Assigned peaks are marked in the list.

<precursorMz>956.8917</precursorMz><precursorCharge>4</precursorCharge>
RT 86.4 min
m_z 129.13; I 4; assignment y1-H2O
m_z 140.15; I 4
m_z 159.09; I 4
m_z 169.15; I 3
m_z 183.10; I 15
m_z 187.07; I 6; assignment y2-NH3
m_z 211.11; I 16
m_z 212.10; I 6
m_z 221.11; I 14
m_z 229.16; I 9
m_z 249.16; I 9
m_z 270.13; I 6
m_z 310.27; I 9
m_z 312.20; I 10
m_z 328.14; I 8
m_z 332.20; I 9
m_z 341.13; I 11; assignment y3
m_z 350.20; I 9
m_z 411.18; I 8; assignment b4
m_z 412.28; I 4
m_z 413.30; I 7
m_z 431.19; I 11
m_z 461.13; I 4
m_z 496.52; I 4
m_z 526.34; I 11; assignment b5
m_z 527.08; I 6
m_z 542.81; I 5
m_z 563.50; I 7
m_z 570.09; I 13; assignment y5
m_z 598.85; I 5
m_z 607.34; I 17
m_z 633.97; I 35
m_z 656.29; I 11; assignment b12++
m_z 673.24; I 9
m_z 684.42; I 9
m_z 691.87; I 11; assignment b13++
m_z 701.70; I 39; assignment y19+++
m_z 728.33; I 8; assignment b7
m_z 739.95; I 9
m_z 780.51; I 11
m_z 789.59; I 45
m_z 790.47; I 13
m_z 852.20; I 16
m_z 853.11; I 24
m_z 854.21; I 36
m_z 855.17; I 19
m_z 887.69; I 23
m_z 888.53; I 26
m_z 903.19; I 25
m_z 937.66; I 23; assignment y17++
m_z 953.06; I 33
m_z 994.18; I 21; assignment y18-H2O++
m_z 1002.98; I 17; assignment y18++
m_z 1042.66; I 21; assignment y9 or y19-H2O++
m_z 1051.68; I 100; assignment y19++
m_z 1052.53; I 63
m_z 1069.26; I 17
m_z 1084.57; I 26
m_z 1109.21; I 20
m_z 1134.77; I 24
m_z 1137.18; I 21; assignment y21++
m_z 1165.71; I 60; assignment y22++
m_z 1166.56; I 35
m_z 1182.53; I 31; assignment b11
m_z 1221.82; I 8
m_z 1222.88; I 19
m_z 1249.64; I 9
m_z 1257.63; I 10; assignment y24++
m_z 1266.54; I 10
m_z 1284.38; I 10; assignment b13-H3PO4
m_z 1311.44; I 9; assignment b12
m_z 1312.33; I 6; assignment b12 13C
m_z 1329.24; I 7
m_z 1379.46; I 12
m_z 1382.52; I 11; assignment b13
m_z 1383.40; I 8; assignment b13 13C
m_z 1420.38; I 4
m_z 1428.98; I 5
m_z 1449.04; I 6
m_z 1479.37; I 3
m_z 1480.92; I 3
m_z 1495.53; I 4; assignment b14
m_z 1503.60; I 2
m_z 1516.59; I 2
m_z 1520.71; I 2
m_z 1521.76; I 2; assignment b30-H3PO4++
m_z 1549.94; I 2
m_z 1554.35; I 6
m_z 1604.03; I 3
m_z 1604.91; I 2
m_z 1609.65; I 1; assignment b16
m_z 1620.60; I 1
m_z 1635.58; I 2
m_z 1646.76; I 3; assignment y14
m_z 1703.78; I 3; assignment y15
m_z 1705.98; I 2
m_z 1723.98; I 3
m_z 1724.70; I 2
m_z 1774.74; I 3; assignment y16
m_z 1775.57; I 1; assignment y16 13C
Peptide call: GPQQDSDS[+79.9663]DDGEALGGNPMVAGFQDDVDIEDQTHGK
Confidence in the match: favoured, 75%
Close rivals: GPQQDS[+79.9663]DSDDGEALGGNPMVAGFQDDVDIEDQTHGK - outside chance, 15%
Too few site-determining ions to place the modification firmly.
Protein match: Rab-like protein 6 (Rabl6, Q5U3K5)

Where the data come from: Derived from Mus musculus. The study maps proteins that bind the glutamate receptor delta-1 (GluD1) at developing synapses, to explain how it organises inhibitory synapses. GluD1 was immunoprecipitated from synaptic membrane fractions of postnatal day 15 mouse brains in three independent replicates, each compared with a control pull-down using total rabbit IgG. Conditions of this sample: strain: Swiss; material: brain synaptic membrane fraction; time: postnatal day 15; extract: immunoprecipitation, on-bead tryptic digest. Enzymatic digestion was performed using trypsin. MS instrument: Orbitrap Fusion Lumos | fragmentation: HCD. Fragment m/z values are accurate only to about 0.5.